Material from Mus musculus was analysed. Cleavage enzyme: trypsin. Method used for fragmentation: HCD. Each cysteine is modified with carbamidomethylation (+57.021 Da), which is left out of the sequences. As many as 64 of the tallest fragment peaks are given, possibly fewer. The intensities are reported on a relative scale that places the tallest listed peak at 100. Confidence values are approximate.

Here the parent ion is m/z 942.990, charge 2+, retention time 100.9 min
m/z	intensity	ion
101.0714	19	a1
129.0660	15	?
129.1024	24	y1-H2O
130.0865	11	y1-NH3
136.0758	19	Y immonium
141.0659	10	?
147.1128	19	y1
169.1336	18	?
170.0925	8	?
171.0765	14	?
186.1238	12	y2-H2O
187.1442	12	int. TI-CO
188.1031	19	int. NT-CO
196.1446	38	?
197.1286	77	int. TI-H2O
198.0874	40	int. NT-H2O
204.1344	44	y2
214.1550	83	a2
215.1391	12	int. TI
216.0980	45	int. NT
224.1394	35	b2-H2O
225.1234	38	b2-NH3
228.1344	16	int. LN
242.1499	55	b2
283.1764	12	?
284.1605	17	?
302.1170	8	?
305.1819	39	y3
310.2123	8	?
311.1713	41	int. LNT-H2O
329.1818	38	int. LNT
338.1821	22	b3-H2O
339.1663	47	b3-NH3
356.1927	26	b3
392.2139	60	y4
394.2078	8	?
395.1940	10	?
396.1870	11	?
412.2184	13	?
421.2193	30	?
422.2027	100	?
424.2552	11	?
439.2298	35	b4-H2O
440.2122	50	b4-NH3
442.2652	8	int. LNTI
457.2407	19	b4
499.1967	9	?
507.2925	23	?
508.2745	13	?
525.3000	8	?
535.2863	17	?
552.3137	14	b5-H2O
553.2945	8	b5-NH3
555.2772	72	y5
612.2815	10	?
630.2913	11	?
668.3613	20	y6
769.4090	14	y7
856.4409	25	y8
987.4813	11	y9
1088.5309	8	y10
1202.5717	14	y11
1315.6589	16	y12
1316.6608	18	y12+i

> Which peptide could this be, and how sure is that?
{"QLNTILNTMSTIYSTGK": "very strong"}